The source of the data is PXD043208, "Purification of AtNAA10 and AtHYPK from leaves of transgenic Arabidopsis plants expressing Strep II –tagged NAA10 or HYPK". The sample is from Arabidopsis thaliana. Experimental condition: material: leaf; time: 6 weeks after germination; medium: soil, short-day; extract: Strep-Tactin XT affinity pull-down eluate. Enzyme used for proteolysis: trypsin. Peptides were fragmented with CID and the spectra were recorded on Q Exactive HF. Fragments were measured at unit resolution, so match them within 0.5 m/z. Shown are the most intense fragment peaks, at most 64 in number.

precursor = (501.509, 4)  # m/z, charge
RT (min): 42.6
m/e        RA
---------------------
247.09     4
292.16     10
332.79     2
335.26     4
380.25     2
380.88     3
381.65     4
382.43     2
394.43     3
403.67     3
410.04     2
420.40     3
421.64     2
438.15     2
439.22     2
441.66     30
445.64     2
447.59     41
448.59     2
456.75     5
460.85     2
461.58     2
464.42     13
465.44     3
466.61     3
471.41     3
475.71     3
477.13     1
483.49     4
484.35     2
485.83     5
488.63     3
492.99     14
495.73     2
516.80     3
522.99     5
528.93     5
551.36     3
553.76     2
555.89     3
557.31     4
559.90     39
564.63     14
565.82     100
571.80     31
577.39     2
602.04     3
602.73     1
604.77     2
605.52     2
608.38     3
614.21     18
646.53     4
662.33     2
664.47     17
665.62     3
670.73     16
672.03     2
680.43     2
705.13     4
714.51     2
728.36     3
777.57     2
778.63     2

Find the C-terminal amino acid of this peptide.
It is arginine (R).

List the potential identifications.
YKQEDIVLRGHSIEC(cam)R (very high)

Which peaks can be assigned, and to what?
292.16 b2, 335.26 y2, 420.40 b3, 447.59 y11+++ or b11+++, 464.42 y3, 465.44 y3 M+1, 564.63 y9++ or b9-H2O++, 602.04 b10++, 614.21 y10++ or y15+++, 664.47 y5 or b5, 670.73 y11++ or b11++

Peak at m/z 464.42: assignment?
m/z 464.42 is labelled y3, which refers to the last 3 residues (ECR), charge 1+.

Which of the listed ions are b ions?
b2, b3 and b10.